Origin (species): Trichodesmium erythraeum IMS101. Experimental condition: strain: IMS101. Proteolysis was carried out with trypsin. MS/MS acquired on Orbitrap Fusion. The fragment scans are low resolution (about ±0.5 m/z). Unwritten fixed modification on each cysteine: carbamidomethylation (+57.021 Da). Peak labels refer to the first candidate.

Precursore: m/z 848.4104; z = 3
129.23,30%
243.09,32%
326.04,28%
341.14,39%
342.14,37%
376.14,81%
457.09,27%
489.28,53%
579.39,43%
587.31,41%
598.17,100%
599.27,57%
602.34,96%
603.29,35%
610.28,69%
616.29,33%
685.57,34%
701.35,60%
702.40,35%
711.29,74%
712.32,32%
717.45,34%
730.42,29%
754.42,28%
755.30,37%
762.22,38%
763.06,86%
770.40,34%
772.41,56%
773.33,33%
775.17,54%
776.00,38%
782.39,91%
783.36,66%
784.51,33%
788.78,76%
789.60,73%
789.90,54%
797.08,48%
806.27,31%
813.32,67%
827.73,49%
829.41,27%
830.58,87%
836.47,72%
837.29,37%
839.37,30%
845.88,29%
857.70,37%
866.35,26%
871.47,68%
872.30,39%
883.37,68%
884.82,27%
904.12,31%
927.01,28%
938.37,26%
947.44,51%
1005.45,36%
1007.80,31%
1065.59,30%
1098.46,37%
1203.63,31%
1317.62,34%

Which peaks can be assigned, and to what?
| m/z | ion |
|---|---|
| 376.14 | y4 |
| 489.28 | y5 |
| 602.34 | y6 |
| 701.35 | y7 |
| 772.41 | y8 |
| 871.47 | y9 |
| 1317.62 | y13 |
| 598.17 | b5 |
| 711.29 | b6 |
| 782.39 | b7 |
| 883.37 | b8 |
| 1098.46 | b10 |
| 754.42 | y8-H2O |
| 866.35 | b8-NH3 |
| 603.29 | y6 isotope |
| 702.40 | y7 isotope |
| 712.32 | b6 isotope |
| 773.33 | y8 isotope |
| 872.30 | y9 isotope |

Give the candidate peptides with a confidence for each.
DRNPDIATTNQDDDTVAVLLGDGK
Posterior probability: 0.99

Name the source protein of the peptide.
Na-Ca exchanger/integrin-beta4 (Tery_3936, Q10XQ7), residues 281 to 304.